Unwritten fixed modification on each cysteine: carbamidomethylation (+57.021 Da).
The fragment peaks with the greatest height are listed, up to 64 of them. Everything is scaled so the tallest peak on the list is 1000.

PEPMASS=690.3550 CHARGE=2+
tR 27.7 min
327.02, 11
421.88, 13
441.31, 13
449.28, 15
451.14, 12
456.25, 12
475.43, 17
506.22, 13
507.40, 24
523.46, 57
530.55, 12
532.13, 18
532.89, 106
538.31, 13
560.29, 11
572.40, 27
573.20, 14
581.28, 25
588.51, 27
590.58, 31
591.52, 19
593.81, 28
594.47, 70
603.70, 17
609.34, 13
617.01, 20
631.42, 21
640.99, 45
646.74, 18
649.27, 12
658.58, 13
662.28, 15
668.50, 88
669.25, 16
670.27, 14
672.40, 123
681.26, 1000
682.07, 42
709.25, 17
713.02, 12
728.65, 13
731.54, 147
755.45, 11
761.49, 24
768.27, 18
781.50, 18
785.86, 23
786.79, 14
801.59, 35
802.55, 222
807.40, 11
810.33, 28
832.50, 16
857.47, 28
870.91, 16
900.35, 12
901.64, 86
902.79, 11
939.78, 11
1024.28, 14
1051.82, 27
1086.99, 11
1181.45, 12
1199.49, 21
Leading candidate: EADYVAHATQLR[+6.0201] - confident, 99%
Modifications: a heavy SILAC label on R12; Formula: C53[13C]6H92N18O20; Calculated mass: 1378.6937 Da; Precursor mass error: +1.3 ppm; Matched intensity: 62%; Bonds covered: 7 of 11; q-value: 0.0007; Source protein: Heme-binding protein 1 (Hebp1, Q9R257); Order not shown by the fragments: E1-A2, T9-R12
Peak identities:
  523.46 y4
  532.89 y9^2
  590.58 y10^2
  594.47 y5
  617.01 y11-H2O^2
  631.42 b6-H2O
  681.26 p-H2O^2
  731.54 y6
  802.55 y7
  857.47 b8
  901.64 y8
  902.79 y8 isotope

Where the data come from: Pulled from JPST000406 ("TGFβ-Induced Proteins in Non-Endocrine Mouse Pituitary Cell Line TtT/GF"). Source species: Mus musculus. The proteins underwent trypsin digestion. The measurements were made on LTQ Orbitrap. Fragment m/z values are accurate only to about 0.5.